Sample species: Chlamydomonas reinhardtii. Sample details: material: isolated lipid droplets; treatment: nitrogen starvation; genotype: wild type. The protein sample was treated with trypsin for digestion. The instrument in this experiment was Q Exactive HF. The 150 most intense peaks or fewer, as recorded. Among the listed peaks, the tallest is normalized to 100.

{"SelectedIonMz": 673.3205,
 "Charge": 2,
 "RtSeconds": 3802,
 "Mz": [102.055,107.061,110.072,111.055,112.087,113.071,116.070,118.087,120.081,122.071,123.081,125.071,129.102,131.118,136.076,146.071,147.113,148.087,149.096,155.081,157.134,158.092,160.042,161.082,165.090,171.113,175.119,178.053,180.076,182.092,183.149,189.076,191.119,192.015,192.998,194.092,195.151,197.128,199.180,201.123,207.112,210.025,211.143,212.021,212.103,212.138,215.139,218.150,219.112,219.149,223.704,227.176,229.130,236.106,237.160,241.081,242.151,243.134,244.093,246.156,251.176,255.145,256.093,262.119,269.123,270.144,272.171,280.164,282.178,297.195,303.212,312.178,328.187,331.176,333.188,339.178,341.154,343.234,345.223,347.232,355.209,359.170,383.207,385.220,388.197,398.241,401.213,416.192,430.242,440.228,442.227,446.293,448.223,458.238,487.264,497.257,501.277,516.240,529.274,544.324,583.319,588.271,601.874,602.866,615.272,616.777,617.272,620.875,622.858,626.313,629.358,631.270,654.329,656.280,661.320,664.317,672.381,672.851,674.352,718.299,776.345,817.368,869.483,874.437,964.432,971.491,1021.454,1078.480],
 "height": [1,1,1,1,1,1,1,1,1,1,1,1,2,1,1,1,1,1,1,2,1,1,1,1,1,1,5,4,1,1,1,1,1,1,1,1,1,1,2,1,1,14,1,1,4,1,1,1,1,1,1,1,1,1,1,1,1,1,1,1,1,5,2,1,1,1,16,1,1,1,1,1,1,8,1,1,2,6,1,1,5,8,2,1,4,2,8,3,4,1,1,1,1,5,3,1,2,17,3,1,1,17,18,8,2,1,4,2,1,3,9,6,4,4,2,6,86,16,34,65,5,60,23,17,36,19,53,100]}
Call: LGPGGFVSDDEPR (high)
Molecular formula: C58H88N16O21; Monoisotopic mass: 1344.6310 Da; Mass error: -3.4 ppm; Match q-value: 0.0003; Protein match: Uncharacterized protein (CHLRE_12g550450v5, A0A2K3D682); Species: Chlamydomonas reinhardtii; Measured neutral mass: 1344.626 Da; Order not fixed by the main ion series: none
Labelled peaks:
102.055	immonium E
112.087	immonium R-NH3
120.081	immonium F
155.081	int GP
158.092	y1-NH3
171.113	b2
175.119	y1
212.103	int GPG
255.145	y2-NH3
262.119	int GGF
269.123	int GPGG
272.171	y2
359.170	int PGGF
383.207	y3-H2O
401.213	y3
458.238	int PGGFV
501.277	a6
516.240	y4
529.274	b6
588.271	y11 2+
616.777	y12 2+
631.270	y5
664.317	precursor-H2O 2+
718.299	y6
817.368	y7
964.432	y8
1021.454	y9
1078.480	y10